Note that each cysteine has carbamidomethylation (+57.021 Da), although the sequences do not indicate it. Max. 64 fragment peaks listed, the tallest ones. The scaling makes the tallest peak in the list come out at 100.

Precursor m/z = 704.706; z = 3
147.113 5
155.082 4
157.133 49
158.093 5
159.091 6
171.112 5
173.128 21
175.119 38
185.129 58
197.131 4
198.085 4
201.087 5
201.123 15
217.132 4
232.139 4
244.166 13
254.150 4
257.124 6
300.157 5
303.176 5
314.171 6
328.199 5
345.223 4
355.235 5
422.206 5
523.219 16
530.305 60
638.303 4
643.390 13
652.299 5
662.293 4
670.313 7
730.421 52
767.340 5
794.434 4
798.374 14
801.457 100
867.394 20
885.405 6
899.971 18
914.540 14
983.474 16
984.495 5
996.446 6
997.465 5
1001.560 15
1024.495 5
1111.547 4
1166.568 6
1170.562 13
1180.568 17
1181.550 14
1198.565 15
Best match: LAEPDRTAEQSIASLGQAVR
Posterior probability: 99%
Also possible: none in contention
Modified residues: none
Formula: C88H150N28O32
Calculated monoisotopic mass: 2111.0971 Da
Share of listed intensity explained: 73%
Bond coverage: 11 of 19
Order not fixed by the main ion series: L1-A2, P4-E9, G16-Q17, A18-V19
Explained peaks:
- a2, 157.133
- y1-NH3, 158.093
- int LG, 171.112
- int SI-CO, 173.128
- y1, 175.119
- b2, 185.129
- int AE, 201.087
- int SI, 201.123
- int GQA, 257.124
- b3, 314.171
- y3-NH3, 328.199
- y3, 345.223
- y5, 530.305
- y6, 643.390
- int PDRTAE, 670.313
- y7, 730.421
- y8, 801.457
- y17^2, 899.971
- y9, 914.540
- b9, 983.474
- b10, 1111.547
- b11-H2O, 1180.568
- b11-NH3, 1181.550
- b11, 1198.565

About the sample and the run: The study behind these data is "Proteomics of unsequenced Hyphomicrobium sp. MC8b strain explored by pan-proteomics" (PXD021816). The biological material was derived from Hyphomicrobium sp. MC8b. Experimental condition: strain: MC8b; material: cells; medium: mineral minimal medium; time: exponential phase; genome: PRJEB40967. Digested with trypsin. Spectra were acquired on Q Exactive HF.